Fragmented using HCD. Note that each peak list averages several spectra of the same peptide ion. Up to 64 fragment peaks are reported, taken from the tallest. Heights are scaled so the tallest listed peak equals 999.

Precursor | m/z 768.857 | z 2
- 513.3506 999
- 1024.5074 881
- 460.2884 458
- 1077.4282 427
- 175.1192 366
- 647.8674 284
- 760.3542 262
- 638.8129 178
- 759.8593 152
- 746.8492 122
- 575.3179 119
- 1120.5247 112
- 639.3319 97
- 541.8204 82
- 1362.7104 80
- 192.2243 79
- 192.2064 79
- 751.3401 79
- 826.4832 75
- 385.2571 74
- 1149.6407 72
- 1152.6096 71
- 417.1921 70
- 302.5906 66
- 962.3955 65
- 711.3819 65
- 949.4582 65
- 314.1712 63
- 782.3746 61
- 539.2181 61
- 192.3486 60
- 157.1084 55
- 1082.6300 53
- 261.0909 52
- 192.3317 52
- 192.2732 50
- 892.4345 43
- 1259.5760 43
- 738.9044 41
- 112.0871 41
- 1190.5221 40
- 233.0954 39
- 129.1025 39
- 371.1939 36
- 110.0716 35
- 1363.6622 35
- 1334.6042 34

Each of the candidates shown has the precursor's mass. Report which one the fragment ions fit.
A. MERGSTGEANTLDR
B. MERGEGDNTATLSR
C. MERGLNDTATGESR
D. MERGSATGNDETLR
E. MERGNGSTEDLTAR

E, sequence MERGNGSTEDLTAR.

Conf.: confident
Ion assignments:
460.2884 → y_4
1077.4282 → b_10
175.1192 → y_1
760.3542 → parent-H2O++ 13C
638.8129 → y_12++
759.8593 → parent-H2O++
575.3179 → y_5
1120.5247 → y_11
417.1921 → b_3
962.3955 → b_9
949.4582 → y_9
539.2181 → b_10++
157.1084 → y_1-H2O
261.0909 → b_2
892.4345 → y_8
112.0871 → immonium R-NH3
1190.5221 → b_11
233.0954 → a_2